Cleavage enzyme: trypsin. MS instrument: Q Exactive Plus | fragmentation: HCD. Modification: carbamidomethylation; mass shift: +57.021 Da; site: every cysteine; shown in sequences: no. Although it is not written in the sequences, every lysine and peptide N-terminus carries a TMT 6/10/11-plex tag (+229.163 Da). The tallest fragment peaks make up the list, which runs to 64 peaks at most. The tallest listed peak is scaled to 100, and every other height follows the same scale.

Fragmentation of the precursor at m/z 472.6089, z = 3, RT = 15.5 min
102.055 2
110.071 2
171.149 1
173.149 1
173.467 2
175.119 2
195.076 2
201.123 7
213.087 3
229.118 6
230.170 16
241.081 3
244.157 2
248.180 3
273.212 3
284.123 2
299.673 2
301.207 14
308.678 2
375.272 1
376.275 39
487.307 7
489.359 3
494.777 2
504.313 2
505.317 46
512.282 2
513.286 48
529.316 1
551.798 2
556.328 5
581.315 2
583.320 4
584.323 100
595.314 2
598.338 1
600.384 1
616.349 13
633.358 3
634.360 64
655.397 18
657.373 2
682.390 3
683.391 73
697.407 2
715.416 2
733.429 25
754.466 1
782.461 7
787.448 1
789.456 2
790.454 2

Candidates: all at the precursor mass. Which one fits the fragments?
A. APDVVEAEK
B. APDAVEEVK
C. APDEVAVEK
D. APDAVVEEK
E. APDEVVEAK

D
Ion matches (b and y): 4 for A, 6 for B, 4 for C, 9 for D and 3 for E.

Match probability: 99%
Peak assignments: 102.055 (imm E), 201.123 (internal-VE-CO), 213.087 (internal-PD), 229.118 (internal-VE), 230.170 (tag ion), 244.157 (y2-H2O++), 273.212 (a1), 284.123 (internal-PDA), 301.207 (b1), 308.678 (y3-H2O++), 376.275 (y1), 487.307 (y2-H2O), 505.317 (y2), 513.286 (b3), 556.328 (a4), 584.323 (b4), 616.349 (y3-H2O), 634.360 (y3), 655.397 (a5), 683.391 (b5), 715.416 (y4-H2O), 733.429 (y4), 754.466 (a6), 782.461 (b6)